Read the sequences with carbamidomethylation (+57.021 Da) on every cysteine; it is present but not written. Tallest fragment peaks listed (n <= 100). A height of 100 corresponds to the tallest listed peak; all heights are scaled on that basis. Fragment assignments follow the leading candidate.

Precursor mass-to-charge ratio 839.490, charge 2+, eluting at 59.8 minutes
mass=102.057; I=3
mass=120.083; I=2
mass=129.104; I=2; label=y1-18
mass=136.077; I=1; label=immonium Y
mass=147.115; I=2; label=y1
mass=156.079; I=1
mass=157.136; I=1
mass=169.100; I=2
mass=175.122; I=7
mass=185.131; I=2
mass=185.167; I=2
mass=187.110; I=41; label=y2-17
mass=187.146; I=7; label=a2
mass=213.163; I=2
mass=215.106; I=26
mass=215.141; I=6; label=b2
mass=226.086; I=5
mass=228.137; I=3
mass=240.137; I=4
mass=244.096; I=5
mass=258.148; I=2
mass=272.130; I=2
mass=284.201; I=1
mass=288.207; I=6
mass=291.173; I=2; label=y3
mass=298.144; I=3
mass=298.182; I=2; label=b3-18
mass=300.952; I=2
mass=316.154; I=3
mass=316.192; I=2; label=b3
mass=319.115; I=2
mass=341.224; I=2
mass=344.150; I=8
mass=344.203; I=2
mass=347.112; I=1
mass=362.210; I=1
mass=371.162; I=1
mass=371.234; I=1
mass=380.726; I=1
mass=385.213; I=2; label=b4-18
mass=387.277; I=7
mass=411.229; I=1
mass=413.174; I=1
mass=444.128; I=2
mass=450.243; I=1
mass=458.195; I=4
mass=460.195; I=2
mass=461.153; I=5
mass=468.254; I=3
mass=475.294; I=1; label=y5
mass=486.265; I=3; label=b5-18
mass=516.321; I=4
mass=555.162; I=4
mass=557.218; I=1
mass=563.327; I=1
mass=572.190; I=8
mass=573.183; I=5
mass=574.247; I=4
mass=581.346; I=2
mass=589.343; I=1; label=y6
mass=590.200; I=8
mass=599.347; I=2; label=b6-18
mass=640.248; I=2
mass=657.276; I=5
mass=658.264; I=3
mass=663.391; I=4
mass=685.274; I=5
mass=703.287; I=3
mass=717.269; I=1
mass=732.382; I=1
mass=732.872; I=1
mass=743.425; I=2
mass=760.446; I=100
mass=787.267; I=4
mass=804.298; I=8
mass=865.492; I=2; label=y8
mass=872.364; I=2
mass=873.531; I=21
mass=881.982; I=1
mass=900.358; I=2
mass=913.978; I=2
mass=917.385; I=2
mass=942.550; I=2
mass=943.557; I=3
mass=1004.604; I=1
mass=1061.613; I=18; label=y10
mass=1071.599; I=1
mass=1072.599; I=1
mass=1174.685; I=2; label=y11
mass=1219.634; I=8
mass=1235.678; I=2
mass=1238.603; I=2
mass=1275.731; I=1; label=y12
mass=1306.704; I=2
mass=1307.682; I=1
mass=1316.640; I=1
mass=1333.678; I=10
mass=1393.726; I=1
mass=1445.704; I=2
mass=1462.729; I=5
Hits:
#1 TLTSTLPVYLNALSGK, 98%
Mods: none | Elemental formula: C76H128N18O24 | Calculated mass: 1676.9349 Da | Explained intensity: 20% | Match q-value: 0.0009 | Protein's organism: Brochothrix thermosphacta | Order taken from the database: T1-L2, P7-V8, Y9-L10, A12-L13, S14-G15
Probably mixed in: ASVIAYEPIWAIGTGK/2 at m/z 838.47, with 258.148 is b3 | 362.210 is y4 | 371.234 is b4 | 942.550 is y9 | 1071.599 is y10

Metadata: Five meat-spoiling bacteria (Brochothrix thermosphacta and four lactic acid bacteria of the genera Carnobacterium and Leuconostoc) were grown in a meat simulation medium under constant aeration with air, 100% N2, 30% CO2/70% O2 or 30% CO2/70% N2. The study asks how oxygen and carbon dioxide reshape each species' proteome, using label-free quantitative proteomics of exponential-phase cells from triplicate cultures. Sample details: material: bacterial cells; medium: meat simulation medium; time: exponential growth phase. Digestion of the proteins employed trypsin. Fragmentation by HCD; spectra measured on Q Exactive HF-X.